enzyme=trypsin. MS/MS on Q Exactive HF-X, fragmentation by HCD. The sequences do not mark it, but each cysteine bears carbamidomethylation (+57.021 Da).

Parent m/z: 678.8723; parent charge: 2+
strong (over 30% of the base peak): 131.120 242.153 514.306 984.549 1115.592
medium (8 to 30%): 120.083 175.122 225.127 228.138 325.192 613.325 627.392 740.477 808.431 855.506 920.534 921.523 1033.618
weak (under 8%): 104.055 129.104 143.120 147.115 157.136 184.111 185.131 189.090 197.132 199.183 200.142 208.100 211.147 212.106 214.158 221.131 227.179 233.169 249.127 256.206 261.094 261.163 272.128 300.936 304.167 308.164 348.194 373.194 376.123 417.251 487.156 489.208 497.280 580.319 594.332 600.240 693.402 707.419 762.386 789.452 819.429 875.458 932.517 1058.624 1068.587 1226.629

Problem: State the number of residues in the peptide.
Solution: Residues: 11.

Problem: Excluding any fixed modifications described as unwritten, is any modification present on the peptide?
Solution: No modifications to list.

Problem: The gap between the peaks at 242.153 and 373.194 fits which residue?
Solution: The distance between the peaks is 131.041, which fits the residue mass of methionine (M), 131.040.

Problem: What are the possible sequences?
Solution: LQMEDLLPLER (confidence 0.99)

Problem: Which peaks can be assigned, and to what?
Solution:
ion	m/z
immonium M	104.055
y1	175.122
LL-CO internal	199.183
LP internal	211.147
a2	214.158
b2-NH3	225.127
LL internal	227.179
b2	242.153
ME internal	261.094
y2	304.167
b3	373.194
MED internal	376.123
y3	417.251
MEDL internal	489.208
y4-NH3	497.280
y4	514.306
b5-NH3	600.240
y10-H2O++	613.325
y5	627.392
y6	740.477
y7	855.506
y8	984.549
y9	1115.592
y10-NH3	1226.629
Likely co-fragmented peptide: NPLINVIFVSNK (2+), giving y1 147.115, b2 212.106, b3 325.192, y3 348.194, y5 594.332, y6 707.419, y8 920.534, y9 1033.618